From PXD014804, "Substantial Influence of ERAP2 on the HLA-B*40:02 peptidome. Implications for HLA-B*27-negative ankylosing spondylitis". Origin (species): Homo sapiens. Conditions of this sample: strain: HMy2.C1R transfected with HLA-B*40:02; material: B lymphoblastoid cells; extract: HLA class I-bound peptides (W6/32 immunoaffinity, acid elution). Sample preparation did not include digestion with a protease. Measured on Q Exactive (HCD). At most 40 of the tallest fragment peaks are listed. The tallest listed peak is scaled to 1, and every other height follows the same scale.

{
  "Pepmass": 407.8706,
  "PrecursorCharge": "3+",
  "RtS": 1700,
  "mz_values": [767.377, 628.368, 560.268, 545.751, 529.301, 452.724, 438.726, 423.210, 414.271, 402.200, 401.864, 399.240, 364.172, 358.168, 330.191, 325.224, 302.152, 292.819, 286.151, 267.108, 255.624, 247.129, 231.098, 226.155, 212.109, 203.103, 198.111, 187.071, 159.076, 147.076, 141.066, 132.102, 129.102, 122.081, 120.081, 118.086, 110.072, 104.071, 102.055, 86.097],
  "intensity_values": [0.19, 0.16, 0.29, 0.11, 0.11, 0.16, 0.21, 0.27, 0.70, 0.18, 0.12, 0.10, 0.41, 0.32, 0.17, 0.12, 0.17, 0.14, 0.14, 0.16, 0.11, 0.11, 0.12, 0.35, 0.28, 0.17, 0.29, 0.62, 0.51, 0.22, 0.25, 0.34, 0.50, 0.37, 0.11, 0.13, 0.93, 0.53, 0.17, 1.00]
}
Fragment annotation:
- Imm-L/I, 86.097
- Imm-H, 110.072
- y1, 132.102
- b3++, 212.109
- b3, 423.210
- b7, 767.377
- precursor-NH3+++, 402.200
- b3-H2O++, 203.103
- Imm-E, 102.055
- b8++, 452.724
- b2, 286.151
- precursor-H2O+++, 401.864
- y2, 247.129
- b10++, 545.751
- b4++, 255.624
Ranked matches:
* REHSSLGHADL [99%]
Mods: none | Elemental formula: C50H80N18O18 | Theoretical neutral mass: 1220.5898 Da | Precursor error: +0.1 ppm | Share of listed intensity explained: 38% | Backbone bonds with an ion: 7 of 10 | Source protein: AH receptor-interacting protein (AIP, O00170) | Location: 128-138 | Protein's organism: Homo sapiens | Observed mass: 1220.590 Da